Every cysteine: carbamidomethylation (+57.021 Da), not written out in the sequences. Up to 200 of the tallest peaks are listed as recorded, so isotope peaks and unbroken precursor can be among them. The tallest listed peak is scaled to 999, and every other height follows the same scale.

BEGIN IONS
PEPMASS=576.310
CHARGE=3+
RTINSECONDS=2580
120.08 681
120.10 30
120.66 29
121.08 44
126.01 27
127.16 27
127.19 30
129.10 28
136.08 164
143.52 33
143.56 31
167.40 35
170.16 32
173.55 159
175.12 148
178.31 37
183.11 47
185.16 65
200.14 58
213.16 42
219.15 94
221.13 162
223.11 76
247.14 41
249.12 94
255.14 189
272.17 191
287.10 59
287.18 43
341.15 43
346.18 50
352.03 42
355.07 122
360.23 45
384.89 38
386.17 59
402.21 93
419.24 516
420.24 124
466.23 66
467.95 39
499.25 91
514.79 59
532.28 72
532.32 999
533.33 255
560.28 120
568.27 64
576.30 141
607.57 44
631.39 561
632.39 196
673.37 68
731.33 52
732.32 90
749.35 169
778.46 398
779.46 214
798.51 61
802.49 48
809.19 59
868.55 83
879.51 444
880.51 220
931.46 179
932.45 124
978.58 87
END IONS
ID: VGDNISYVTFVLFPR - 0.99
Mods: none; Formula: C82H123N19O22; Calculated mass: 1725.9090 Da; Intensity explained: 79%; Residues whose order the peaks leave open: V1-N4, S6-Y7
Labelled peaks: imm F 120.08, imm F iso1 121.08, a(2) 129.10, imm Y 136.08, y(1) 175.12, int(VL-CO) 185.16, int(VL) 213.16, int(FV-CO) 219.15, int(TF-CO) 221.13, int(FV) 247.14, int(TF) 249.12, y(2)-NH3 255.14, y(2) 272.17, int(GDN) 287.10, int(FVL) 360.23, b(4) 386.17, y(3)-NH3 402.21, y(3) 419.24, y(3) iso1 420.24, b(5) 499.25, y(4) 532.32, y(4) iso1 533.33, b(6)-H2O 568.27, y(5) 631.39, y(5) iso1 632.39, b(7)-H2O 731.33, b(7)-NH3 732.32, b(7) 749.35, y(6) 778.46, y(6) iso1 779.46, y(7) 879.51, y(7) iso1 880.51, b(9)-H2O 931.46, b(9)-H2O iso1 932.45, y(8) 978.58

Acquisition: Digestion: trypsin. Instrument used: Orbitrap Fusion.